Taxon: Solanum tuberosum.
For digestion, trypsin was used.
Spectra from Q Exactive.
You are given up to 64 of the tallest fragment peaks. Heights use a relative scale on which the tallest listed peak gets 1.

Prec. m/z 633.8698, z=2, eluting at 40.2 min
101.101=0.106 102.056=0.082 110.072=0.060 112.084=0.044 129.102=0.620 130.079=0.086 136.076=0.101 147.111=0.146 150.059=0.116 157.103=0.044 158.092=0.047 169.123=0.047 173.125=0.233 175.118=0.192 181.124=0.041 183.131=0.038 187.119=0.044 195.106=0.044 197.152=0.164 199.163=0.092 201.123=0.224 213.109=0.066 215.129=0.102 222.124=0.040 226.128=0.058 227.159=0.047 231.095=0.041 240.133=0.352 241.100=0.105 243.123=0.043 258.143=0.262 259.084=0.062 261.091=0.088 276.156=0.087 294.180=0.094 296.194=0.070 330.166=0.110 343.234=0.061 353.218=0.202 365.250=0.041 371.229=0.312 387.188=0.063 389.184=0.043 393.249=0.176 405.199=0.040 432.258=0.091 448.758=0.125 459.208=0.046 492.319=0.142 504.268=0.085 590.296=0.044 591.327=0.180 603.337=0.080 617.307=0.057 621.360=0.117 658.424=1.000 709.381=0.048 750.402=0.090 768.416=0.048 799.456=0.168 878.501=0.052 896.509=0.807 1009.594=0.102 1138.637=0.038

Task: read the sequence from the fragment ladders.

The precursor's neutral mass is 1265.725 Da, given m/z 633.8698 and charge 2+.

y series from the C-terminal end, starting value H2O + H+ (19.018):
y1 147.111: +128.093 = K
y2 276.156: +129.045 = E
y3 405.199: +129.043 = E
y4 504.268: +99.069 = V
y5 603.337: +99.069 = V
y7 799.456: +196.119 = a gap, perhaps P + V
y8 896.509: +97.053 = P
y9 1009.594: +113.085 = L/I
y10 1138.637: +129.043 = E
Mass difference, last y ion to MH+: 128.10 = K

b ions in order from the N-terminus, measured from a proton (1.007):
b2 258.143: +257.136 = a gap, perhaps A + W, or E + K, or R + T
b3 371.229: +113.086 = L/I

From these steps alone: KELP[196.119 Da]VVEEK. Each L may be isoleucine.

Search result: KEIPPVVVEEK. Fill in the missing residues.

Gap 196.119 -> PV (196.121)
Its calculated mass is 1265.723 Da, and the precursor gives 1265.725.

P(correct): 0.99
Peak assignments: immonium E (102.06), y1-H2O (129.10), y1 (147.11), b2-H2O (240.13), b2 (258.14), y2 (276.16), int. PPV (294.18), a3 (343.23), b3-H2O (353.22), b3 (371.23), y3-H2O (387.19), int. PPVV (393.25), y3 (405.20), y8++ (448.76), int. PPVVV (492.32), y4 (504.27), y5 (603.34), int. PPVVVE (621.36), y7 (799.46), y8-H2O (878.50), y8 (896.51), y9 (1009.59), y10 (1138.64)